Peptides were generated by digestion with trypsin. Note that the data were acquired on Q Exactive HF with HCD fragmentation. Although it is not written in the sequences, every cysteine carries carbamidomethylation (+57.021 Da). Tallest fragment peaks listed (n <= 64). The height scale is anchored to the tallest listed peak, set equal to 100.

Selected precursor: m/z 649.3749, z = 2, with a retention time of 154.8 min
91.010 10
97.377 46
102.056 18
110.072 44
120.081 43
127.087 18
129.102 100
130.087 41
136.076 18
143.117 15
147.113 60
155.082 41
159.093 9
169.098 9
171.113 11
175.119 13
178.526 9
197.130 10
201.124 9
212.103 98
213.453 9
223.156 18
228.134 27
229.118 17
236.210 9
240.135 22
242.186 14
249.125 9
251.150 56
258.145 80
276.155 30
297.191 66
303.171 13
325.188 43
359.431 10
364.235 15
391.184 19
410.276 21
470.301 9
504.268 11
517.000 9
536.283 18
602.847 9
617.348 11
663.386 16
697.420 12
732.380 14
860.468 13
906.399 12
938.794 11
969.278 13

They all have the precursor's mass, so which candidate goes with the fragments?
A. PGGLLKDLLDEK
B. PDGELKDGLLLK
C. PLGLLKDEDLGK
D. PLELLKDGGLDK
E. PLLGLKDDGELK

PGGLLKDLLDEK, labeled A. Series b and y, matched ions: 10 for A, 1 for B, 1 for C, 2 for D and 1 for E.

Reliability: very high, 99%
Assignments:
ion	m/z
imm E	102.056
a2+	127.087
y1-H2O+	129.102
y1-NH3+	130.087
y1+	147.113
b2+	155.082
b3+	212.103
internal-GGL	228.134
y2-H2O+	258.145
y2+	276.155
a4+	297.191
b4+	325.188
y3+	391.184
internal-LLKD	470.301
y4+	504.268
y5+	617.348
b7-H2O+	663.386
y6+	732.380
y7+	860.468